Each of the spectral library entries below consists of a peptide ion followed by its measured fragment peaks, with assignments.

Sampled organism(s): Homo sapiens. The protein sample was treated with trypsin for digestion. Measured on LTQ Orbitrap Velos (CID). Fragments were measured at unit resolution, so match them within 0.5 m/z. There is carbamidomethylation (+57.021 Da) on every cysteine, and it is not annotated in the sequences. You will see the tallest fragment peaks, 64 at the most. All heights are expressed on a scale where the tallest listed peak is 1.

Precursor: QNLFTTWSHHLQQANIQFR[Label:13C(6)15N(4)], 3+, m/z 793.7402
456.30	0.241
457.34	0.107
569.34	0.136
587.29	0.076 [b5-NH3+]
603.66	0.124
604.32	0.074 [b5+]
617.99	0.169 [b10-H2O++]
633.02	0.312 [y10++]
669.48	0.095
670.46	0.078
674.66	0.121
675.39	0.106
687.41	0.152 [y5+]
701.61	0.190 [y11++]
738.50	0.142 [b12-H2O++]
739.38	0.089
741.69	0.096
744.69	0.187
745.40	0.188
747.19	0.076 [b12++]
750.61	0.108
751.62	0.114
755.58	0.076
757.37	0.162
758.35	0.240 [y6+]
759.18	0.163
763.87	0.094
764.62	0.084
767.66	0.126
838.02	0.333 [y13++]
838.88	0.087
879.72	0.116
886.45	0.326 [y7+]
887.43	0.185 [y7+ iso1]
888.57	0.557 [y14++]
889.53	0.198
892.32	0.115
895.35	0.094
896.37	0.075
921.20	0.145
929.81	0.083
930.59	0.130
931.52	0.076
937.48	0.107
939.10	1.000 [y15++]
939.95	0.300
957.18	0.080
1003.60	0.123
1011.68	0.236
1012.62	0.625 [y16++]
1013.54	0.365
1014.45	0.274
1015.49	0.195
1016.45	0.114
1068.41	0.118
1069.24	0.311 [y17++]
1069.93	0.120
1070.57	0.133
1112.54	0.100
1113.55	0.089
1125.61	0.085
1127.68	0.218 [y9+]
1128.55	0.113 [y9+ iso1]
1264.54	0.085 [y10+]
Probability: 99%

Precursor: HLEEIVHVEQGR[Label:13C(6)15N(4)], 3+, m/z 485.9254
185.19	0.116 [y1+]
223.21	0.125
242.18	0.229 [y2+]
251.14	0.258 [b2+]
270.17	0.197
339.27	0.162
350.58	0.179
357.21	0.164
366.43	0.220
368.28	0.475 [y6++]
370.26	0.174 [y3+]
379.12	0.187
384.06	0.175
400.39	0.181
414.25	0.121
416.36	0.124
417.84	0.186 [y7++]
419.90	0.116
428.60	0.346
429.55	0.450 [b7++]
430.39	0.391
439.91	0.177
441.13	0.160
444.34	0.170
448.29	0.126
450.35	0.234
452.43	0.360
453.48	0.233
454.47	0.171
455.38	0.143
458.48	0.204
459.41	0.134
495.27	0.129
498.28	0.126
499.21	0.515 [y4+]
509.18	0.193 [b4+]
560.84	0.126
593.34	0.153
594.37	0.562
595.27	0.241
598.26	0.717 [y5+]
599.28	0.172 [y5+ iso1]
601.66	0.248
602.49	0.164
603.44	0.540 [y10++]
604.41	0.136
608.28	0.132
613.31	0.475
614.32	0.134
622.31	0.296 [b5+]
623.33	0.311
658.19	0.177
659.09	0.157
659.97	0.405 [y11++]
660.93	0.151
672.38	0.159
700.33	1.000
701.29	0.339
708.40	0.117
721.37	0.561 [b6+]
722.40	0.483
723.37	0.162
735.39	0.323 [y6+]
736.37	0.126 [y6+ iso1]
Probability: 99%